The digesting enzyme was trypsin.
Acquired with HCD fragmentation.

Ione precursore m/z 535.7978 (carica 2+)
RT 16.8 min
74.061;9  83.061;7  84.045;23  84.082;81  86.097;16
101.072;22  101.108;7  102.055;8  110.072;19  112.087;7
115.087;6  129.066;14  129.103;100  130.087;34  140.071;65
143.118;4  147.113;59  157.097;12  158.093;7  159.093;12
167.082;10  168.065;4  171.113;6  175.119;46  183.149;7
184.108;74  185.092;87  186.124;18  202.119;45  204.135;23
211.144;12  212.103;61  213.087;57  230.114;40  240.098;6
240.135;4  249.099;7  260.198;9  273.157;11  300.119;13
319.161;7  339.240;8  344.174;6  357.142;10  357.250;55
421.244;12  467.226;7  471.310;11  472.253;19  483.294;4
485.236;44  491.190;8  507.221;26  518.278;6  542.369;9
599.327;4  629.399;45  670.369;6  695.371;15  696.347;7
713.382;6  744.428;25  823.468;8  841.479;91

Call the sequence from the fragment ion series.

The neutral mass calculated from the precursor m/z 535.7978 and charge 2+ is 1069.581 Da.

y ladder from the C-terminus, baseline water + proton = 19.018:
y1 147.113: +128.095 = K
y2 260.198: +113.085 = L/I
y3 357.250: +97.052 = P
y5 542.369: +185.119 = a gap consistent with G + K
y6 629.399: +87.030 = S
y7 744.428: +115.029 = D
y8 841.479: +97.051 = P
From the last y ion up to MH+: 229.11 = a gap consistent with Q + T

Together the steps give {229.11}PDS{185.119}PLK, with each open stretch written as its mass. Any L could be I.

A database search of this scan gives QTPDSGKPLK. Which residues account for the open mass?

QT accounts for the 229.11 gap (calc. 229.106).
GK accounts for the 185.119 gap (calc. 185.116).
Total: 1069.577 Da calculated, 1069.581 Da from the precursor.

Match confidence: 99%
Matched peaks:
129.103 y(1)-18
841.479 y(8)
84.082 imm. K-17
212.103 b(2)-18
147.113 y(1)
213.087 b(2)-17
357.250 y(3)
202.119 a(2)
629.399 y(6)
485.236 PDSGK internal
230.114 b(2)
130.087 y(1)-17
744.428 y(7)
84.045 imm. Q-17
101.072 a(1)
86.097 imm. L/I
300.119 PDS internal
421.244 y(8)(2+)
273.157 SGK internal
357.142 PDSG internal
260.198 y(2)
542.369 y(5)
74.061 imm. T
339.240 y(3)-18
823.468 y(8)-18
101.108 imm. K